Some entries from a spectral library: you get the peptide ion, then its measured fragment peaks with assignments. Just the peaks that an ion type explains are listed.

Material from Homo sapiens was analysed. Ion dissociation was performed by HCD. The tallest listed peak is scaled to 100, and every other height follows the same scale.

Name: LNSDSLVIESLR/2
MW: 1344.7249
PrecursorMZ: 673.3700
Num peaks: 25
173.1288 65 internal-SL-28
175.1193 30 y1
183.1132 28 internal-SL-18
200.1397 12 a2
201.1236 22 internal-SL
202.0828 12 internal-NS
211.1081 24 b2-17
228.1346 41 b2
272.0878 6 internal-SDS-18
290.0981 6 internal-SDS
298.1404 8 b3-17
315.1663 7 b3
375.2371 31 y3
413.1676 8 b4-17
500.2020 10 b5-17
504.2780 38 y4
617.3632 100 y5
716.4308 97 y6
829.5146 39 y7
916.5465 65 y8
1031.5753 43 y9
1100.5935 7 y10-18
1118.6075 93 y10
1215.6317 7 y11-17
1232.6487 17 y11
Confidence in the match: 0.99

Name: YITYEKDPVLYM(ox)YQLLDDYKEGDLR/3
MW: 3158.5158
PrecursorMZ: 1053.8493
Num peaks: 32
136.0757 40 immonium Y
175.1189 9 y1
249.1597 46 a2
277.1541 27 b2
288.2029 100 y2
293.1115 4 internal-YE
310.2118 4 internal-PVL
311.1073 4 internal-YM(ox)
360.1930 9 b3-18
378.2029 6 b3
394.1596 4 internal-TYE
439.1618 6 internal-M(ox)YQ
460.2495 14 y4
589.2966 17 y5
611.8293 5 b10^2
612.3110 8 y10^2
668.8277 5 y11^2
670.3071 13 b5
880.4476 26 y7
913.4279 35 b7
995.4711 18 y8
1032.5073 23 parent-64^3
1048.1746 6 parent-17^3
1109.5524 23 b9
1110.5121 31 y9
1124.0498 26 y18^2
1223.5981 53 y10
1336.6851 34 y11
1385.6842 8 b11
1391.6632 6 y22^2
1436.6775 17 b23^2
1627.7885 9 y13
Confidence in the match: 0.99

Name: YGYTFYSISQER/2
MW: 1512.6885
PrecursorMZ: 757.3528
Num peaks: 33
120.0808 5 immonium F
136.0760 100 immonium Y
175.1192 19 y1
193.0976 9 a2
201.1237 3 internal-SI
221.0926 17 b2
221.1287 8 internal-TF-28
237.1235 6 internal-YT-28
247.1082 7 internal-YT-18
249.1238 7 internal-TF
258.1086 3 internal-QE
265.1185 9 internal-YT
283.1442 8 internal-FY-28
287.1350 3 y2-17
304.1298 9 internal-GYT-18
304.1620 3 y2
311.1384 7 internal-FY
322.1402 11 internal-GYT
384.1561 7 b3
415.1926 3 y3-17
432.2202 3 y3
467.1925 11 b4-18
485.2067 4 b4
502.2234 4 y4-17
519.2528 21 y4
632.3370 14 y5
719.3694 53 y6
882.4330 61 y7
1029.5016 52 y8
1112.5360 3 y9-18
1130.5500 35 y9
1293.6136 4 y10
1350.6351 8 y11
Confidence in the match: 0.99

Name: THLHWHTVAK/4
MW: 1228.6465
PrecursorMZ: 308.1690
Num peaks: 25
110.0717 100 immonium H
129.1025 49 y1-18
130.0865 39 y1-17
147.1129 38 y1
159.0918 29 immonium W
200.1398 9 y2-18
201.1238 11 y2-17
218.1501 45 y2
221.1036 13 b2-18
223.1553 21 internal-HL-28
239.1141 32 b2
251.1506 30 internal-HL
296.1505 15 internal-HW-28
317.2179 14 y3
324.1449 19 internal-HW
352.1977 10 b3
362.6963 7 y6-17^2
388.2098 5 internal-HLH
397.6961 8 b6-18^2
406.7014 9 b6^2
418.2656 9 y4
437.2288 5 internal-LHW
448.2209 6 b7-18^2
537.3152 7 y5-18
555.3212 5 y5
Confidence in the match: 0.99